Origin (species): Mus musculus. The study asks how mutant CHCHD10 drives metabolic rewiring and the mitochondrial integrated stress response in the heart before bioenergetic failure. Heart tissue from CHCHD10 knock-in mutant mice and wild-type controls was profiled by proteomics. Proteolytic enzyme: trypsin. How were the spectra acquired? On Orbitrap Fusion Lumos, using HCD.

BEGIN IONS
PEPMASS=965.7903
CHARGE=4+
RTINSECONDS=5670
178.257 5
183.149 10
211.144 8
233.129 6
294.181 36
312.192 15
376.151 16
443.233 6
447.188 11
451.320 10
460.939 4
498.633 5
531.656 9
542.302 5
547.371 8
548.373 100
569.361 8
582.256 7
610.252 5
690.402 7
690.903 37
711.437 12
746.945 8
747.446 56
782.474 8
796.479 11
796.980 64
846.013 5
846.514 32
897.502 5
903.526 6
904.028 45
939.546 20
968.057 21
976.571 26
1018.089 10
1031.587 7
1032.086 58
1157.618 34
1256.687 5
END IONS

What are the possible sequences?
1. (tmtpro)-IK(tmtpro)TADQDLVVDAGQPLTMVVPYDAYPK(tmtpro)	secure

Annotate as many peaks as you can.
m/z 183.15: int. PL-CO
m/z 211.14: int. PL
m/z 294.18: int. PLT-H2O
m/z 312.19: int. PLT
m/z 376.15: int. PYD
m/z 443.23: int. PLTM
m/z 447.19: int. PYDA
m/z 451.32: y1
m/z 542.30: int. PLTMV
m/z 548.37: y2
m/z 569.36: b5++
m/z 610.25: int. PYDAY
m/z 690.90: b7++
m/z 711.44: y3
m/z 747.45: b8++
m/z 782.47: y4
m/z 796.98: b9++
m/z 846.51: b10++
m/z 897.50: y5
m/z 904.03: b11++
m/z 939.55: b12++
m/z 968.06: b13++
m/z 1032.09: b14++
m/z 1157.62: y7
m/z 1256.69: y8